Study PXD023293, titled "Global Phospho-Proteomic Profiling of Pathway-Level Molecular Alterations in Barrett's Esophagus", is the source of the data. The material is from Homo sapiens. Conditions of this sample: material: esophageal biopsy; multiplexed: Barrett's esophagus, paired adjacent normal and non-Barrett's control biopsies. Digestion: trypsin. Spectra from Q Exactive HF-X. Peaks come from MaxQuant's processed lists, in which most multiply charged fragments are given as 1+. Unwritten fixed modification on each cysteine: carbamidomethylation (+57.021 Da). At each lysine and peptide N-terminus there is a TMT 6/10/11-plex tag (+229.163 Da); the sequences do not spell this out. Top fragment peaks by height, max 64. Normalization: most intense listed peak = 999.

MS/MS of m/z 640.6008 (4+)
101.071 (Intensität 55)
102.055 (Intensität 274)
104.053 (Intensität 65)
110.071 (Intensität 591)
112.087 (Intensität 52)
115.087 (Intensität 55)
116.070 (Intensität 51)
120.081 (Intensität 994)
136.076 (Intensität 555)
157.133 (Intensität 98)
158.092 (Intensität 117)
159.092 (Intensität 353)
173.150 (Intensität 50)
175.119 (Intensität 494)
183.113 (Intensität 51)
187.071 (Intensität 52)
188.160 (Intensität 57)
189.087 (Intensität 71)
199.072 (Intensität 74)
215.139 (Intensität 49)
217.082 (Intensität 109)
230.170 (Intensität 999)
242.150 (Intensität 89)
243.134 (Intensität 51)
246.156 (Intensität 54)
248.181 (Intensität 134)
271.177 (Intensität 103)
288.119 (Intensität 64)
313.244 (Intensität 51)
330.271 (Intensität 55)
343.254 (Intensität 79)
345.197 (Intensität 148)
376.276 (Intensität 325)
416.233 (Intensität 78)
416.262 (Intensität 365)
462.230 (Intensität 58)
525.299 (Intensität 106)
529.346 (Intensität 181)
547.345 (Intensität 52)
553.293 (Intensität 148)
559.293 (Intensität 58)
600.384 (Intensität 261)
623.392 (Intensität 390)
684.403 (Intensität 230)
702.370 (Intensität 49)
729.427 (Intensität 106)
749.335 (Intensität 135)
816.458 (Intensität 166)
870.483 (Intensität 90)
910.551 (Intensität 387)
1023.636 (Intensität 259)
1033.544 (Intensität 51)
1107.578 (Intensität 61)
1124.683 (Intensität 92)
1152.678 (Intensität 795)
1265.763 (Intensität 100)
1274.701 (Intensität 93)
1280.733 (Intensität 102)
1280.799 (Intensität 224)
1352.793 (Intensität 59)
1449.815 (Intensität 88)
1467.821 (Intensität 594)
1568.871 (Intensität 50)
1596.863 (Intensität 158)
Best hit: DAHKLEISDEFSEAIGALR, probability 99%
Calculated mass: 2558.3746 Da | Intensity explained: 69% | Cleavages seen: 16 of 18 | From protein: EH domain-containing protein 2 (EHD2, Q9NZN4) | Location: 190-208 | Precursor neutral mass: 2558.374 Da | Peptide ends: one end was not made by the enzyme | Order not fixed by the main ion series: G16-L18
Assignments: 175.119 (y1), 416.262 (y4), 529.346 (y5), 600.384 (y6), 729.427 (y7), 816.458 (y8), 345.197 (b1), 416.233 (b2), 553.293 (b3), 910.551 (b4), 1023.636 (b5), 1152.678 (b6), 1265.763 (b7), 1352.793 (b8), 1467.821 (b9), 1596.863 (b10), 158.092 (y1-NH3), 271.177 (y2-NH3), 1449.815 (b9-H2O), 525.299 (a3), 1124.683 (a6), 1568.871 (a10), 189.087 (internal SE-CO), 199.072 (internal SE-H2O), 215.139 (internal LE-CO), 217.082 (internal SE), 242.150 (internal AIG), 243.134 (internal LE), 288.119 (internal SEA), 102.055 (imm. E), 110.071 (imm. H), 112.087 (imm. R-NH3), 120.081 (imm. F), 230.170 (tag ion)